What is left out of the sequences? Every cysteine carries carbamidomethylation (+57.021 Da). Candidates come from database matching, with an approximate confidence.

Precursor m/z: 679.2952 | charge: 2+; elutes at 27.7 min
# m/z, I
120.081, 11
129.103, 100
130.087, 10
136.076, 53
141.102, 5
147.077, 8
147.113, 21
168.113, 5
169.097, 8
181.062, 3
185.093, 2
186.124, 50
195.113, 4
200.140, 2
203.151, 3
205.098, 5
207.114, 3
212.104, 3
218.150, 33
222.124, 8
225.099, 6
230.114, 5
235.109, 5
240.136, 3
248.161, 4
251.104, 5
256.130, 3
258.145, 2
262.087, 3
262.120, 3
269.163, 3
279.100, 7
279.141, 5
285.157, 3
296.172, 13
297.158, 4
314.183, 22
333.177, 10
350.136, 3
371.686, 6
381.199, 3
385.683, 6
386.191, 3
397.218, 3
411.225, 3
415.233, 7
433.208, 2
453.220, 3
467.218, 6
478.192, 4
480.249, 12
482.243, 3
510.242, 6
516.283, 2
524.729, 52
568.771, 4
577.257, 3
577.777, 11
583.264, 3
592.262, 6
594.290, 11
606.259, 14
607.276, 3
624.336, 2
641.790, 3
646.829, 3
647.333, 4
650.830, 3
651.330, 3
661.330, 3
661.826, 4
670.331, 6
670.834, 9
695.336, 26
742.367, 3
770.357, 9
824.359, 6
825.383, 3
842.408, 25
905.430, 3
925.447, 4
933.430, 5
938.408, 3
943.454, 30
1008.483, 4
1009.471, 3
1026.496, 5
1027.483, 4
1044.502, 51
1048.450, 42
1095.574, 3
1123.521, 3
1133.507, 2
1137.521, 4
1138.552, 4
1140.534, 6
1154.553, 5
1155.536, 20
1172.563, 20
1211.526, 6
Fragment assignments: y2 (147.08), y9 (1133.51), b2 (225.10), b3 (381.20), b4 (510.24), b6 (770.36), b6 2+ (385.68), b7 (933.43), b7 2+ (467.22), b8 (1048.45), b8 2+ (524.73), b9 (1211.53), b9 2+ (606.26), b10 2+ (641.79), a6 (742.37), a7 (905.43), DYA internal (350.14), immonium Y (136.08)
Likeliest peptide: SHREPYYDYAG
ID confidence: 0.99
Formula: C61H80N16O20; Monoisotopic mass: 1356.5735 Da; Intensity explained: 24%; Precursor neutral mass: 1356.576 Da

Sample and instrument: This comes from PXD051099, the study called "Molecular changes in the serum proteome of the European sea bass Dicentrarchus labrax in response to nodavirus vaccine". Sample: Dicentrarchus labrax. Recorded for this sample: material: blood serum. The digestion used trypsin. Mass spectrometer used: Orbitrap Exploris 480.